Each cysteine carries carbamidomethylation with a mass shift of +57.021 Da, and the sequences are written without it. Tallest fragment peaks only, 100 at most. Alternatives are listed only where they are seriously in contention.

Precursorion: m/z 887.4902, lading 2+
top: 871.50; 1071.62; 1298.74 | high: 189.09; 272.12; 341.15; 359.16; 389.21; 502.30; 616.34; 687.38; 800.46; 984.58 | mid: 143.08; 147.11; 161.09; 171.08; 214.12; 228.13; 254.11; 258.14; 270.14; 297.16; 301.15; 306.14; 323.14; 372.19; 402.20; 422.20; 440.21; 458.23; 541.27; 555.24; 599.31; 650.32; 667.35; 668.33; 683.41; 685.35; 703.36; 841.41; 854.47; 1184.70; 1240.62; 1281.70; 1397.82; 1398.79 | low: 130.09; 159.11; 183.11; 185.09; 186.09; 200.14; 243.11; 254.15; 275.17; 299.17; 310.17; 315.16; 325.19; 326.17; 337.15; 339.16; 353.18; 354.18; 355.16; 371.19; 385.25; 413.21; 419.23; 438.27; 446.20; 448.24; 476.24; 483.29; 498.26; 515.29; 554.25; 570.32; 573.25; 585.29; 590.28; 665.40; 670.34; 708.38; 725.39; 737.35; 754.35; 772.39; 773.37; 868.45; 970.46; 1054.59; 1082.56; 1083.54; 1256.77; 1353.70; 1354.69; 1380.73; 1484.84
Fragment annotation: 147.11 y1 | 275.17 y2 | 389.21 y3 | 502.30 y4 | 616.34 y5 | 687.38 y6 | 800.46 y7 | 871.50 y8 | 984.58 y9 | 1071.62 y10 | 1184.70 y11 | 1298.74 y12 | 1397.82 y13 | 1484.84 y14 | 189.09 b2 | 476.24 b5 | 590.28 b6 | 703.36 b7 | 130.09 y1-NH3 | 258.14 y2-NH3 | 372.19 y3-NH3 | 599.31 y5-NH3 | 854.47 y8-NH3 | 1054.59 y10-NH3 | 171.08 b2-H2O | 272.12 b3-H2O | 359.16 b4-H2O | 458.23 b5-H2O | 573.25 b6-NH3 | 685.35 b7-H2O | 772.39 b8-H2O | 773.37 b8-NH3 | 161.09 a2 | 448.24 a5 | 186.09 internal AN | 200.14 internal NL-CO | 214.12 internal VN | 228.13 internal NL | 243.11 internal NQ | 297.16 internal NLS-H2O | 299.17 internal LAN | 301.15 internal SVN | 315.16 internal NLS | 385.25 internal LSIA | 402.20 internal TSVN | 413.21 internal ANLN
Top candidate: STTSVNLSIALANLNQK
Confidence in the match: 99%
Runners-up: nothing close
Modified residues: none
Monoisotopic mass: 1772.9632 Da
Mass error: +1.5 ppm
Matched intensity: 72%
Bond coverage: 15 of 16
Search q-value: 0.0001
Species: Helicobacter pylori
Precursor neutral mass: 1772.966 Da

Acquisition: Enzyme: trypsin.